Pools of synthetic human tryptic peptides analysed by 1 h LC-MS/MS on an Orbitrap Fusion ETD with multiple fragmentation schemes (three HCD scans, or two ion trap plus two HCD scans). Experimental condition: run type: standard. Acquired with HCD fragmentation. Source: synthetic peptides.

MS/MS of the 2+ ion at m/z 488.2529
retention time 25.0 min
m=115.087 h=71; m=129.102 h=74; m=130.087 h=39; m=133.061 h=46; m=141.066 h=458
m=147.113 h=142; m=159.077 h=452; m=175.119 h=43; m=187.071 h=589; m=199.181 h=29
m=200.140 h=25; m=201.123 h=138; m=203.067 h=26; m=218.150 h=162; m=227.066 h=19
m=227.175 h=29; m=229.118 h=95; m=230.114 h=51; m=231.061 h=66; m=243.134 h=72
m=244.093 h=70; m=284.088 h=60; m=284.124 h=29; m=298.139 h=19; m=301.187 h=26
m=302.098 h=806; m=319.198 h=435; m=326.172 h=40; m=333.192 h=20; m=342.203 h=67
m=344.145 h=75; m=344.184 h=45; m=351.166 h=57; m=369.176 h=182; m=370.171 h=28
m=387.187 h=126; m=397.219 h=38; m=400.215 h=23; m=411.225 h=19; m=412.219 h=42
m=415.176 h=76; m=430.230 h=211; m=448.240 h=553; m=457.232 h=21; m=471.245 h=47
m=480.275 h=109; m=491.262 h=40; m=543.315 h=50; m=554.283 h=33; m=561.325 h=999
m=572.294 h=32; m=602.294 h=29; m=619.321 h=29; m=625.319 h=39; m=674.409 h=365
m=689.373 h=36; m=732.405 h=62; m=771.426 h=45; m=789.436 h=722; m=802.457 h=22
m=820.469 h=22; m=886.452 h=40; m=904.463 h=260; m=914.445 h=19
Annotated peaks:
m/z 147.113: y1 +K
m/z 218.150: y2 +A
m/z 319.198: y3 +T
m/z 448.240: y4 +E
m/z 561.325: y5 +I
m/z 674.409: y6 +L
m/z 789.436: y7 +D
m/z 904.463: y8 +D
m/z 187.071: b2 +AD
m/z 302.098: b3 +D
m/z 129.102: y1-H2O
m/z 130.087: y1-NH3
m/z 200.140: y2-H2O
m/z 201.123: y2-NH3
m/z 301.187: y3-H2O
m/z 430.230: y4-H2O
m/z 543.315: y5-H2O
m/z 771.426: y7-H2O
m/z 886.452: y8-H2O
m/z 284.088: b3-H2O
m/z 159.077: a2
m/z 199.181: internal LI-CO
m/z 203.067: internal DD-CO
m/z 227.175: internal LI
m/z 229.118: internal DL
m/z 231.061: internal DD
m/z 243.134: internal IE
m/z 326.172: internal IET-H2O
m/z 342.203: internal DLI
m/z 344.145: internal DDL
m/z 344.184: internal IET
m/z 457.232: internal DDLI
m/z 471.245: internal DLIE
Likeliest peptide: ADDLIETAK
Match probability: 99%
Other possibilities: none found
Modified residues: none | Calculated mass: 974.4920 Da | Precursor error: -0.8 ppm | Order not fixed by the main ion series: none